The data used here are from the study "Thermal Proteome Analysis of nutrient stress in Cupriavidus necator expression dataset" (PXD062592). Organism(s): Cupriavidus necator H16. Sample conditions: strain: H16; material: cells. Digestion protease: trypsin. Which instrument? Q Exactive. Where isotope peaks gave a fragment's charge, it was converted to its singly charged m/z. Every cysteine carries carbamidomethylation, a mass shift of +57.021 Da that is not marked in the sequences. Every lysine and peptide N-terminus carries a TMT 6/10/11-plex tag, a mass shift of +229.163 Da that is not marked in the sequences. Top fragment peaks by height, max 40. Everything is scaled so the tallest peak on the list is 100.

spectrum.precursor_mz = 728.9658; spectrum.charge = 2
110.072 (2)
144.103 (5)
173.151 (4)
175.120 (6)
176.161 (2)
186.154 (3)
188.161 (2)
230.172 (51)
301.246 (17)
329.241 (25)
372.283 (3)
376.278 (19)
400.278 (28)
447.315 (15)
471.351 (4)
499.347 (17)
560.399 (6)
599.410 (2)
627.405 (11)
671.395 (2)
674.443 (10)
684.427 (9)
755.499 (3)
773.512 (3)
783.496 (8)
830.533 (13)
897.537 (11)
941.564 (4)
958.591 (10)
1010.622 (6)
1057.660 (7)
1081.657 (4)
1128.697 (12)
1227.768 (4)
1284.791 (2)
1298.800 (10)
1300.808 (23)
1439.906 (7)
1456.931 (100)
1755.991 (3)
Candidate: VAVQGVNIAK - very strong
Error: -0.6 ppm
Bond coverage: 9 of 9
From protein: Large ribosomal subunit protein uL24 (rplX, Q0K630)
Organism: Cupriavidus necator
Precursor neutral mass: 1455.917 Da
Order not fixed by the main ion series: none
Fragment matches:
- 376.278: y1
- 447.315: y2
- 560.399: y3
- 674.443: y4
- 773.512: y5
- 830.533: y6
- 958.591: y7
- 1057.660: y8
- 1128.697: y9
- 329.241: b1
- 400.278: b2
- 499.347: b3
- 627.405: b4
- 684.427: b5
- 783.496: b6
- 897.537: b7
- 1010.622: b8
- 1081.657: b9
- 941.564: y7-NH3
- 301.246: a1
- 372.283: a2
- 471.351: a3
- 599.410: a4
- 755.499: a6
- 1456.931: precursor
- 230.172: intact tag